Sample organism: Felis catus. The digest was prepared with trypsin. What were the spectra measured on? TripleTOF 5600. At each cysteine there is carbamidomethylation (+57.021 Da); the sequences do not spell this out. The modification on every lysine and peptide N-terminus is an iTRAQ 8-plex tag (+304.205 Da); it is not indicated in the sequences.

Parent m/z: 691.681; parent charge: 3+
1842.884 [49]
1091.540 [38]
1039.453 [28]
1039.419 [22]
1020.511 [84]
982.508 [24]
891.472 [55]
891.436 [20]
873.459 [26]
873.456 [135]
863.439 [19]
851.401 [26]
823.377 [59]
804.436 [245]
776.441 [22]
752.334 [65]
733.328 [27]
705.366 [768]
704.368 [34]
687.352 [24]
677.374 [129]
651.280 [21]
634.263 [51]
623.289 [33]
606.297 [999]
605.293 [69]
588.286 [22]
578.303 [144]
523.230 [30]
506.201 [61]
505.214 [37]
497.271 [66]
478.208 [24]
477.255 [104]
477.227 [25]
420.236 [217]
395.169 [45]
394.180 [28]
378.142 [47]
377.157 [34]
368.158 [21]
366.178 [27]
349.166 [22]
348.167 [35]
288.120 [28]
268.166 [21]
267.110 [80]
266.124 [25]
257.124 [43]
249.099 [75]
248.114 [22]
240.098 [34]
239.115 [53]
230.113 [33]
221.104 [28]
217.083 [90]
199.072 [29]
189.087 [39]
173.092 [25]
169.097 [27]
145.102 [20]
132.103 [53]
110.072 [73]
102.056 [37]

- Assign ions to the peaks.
  102.056 (imm(E)), 110.072 (imm(H)), 132.103 (y1), 173.092 (internal-AT), 189.087 (internal-SE-CO), 199.072 (internal-SE-H2O), 217.083 (internal-SE), 230.113 (internal-TQ), 249.099 (internal-HE-H2O), 257.124 (internal-QQ), 266.124 (internal-QH), 267.110 (internal-HE), 288.120 (internal-SEA), 348.167 (internal-HEV-H2O), 366.178 (internal-HEV), 394.180 (internal-QQH), 420.236 (b1), 477.255 (b2), 497.271 (y4), 578.303 (a3), 588.286 (b3-H2O), 606.297 (b3), 677.374 (a4), 687.352 (b4-H2O), 705.366 (b4), 776.441 (a5), 804.436 (b5), 863.439 (y7-H2O), 873.459 (b6-H2O), 891.472 (b6), 982.508 (y8), 1020.511 (b7), 1091.540 (b8), 1842.884 (b14)

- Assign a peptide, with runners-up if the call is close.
    DGEVVSEATQQQHEVL (99%)

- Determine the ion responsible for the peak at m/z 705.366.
  m/z 705.366 is assigned as b4, that is, the first 4 residues (DGEV), charge 1+.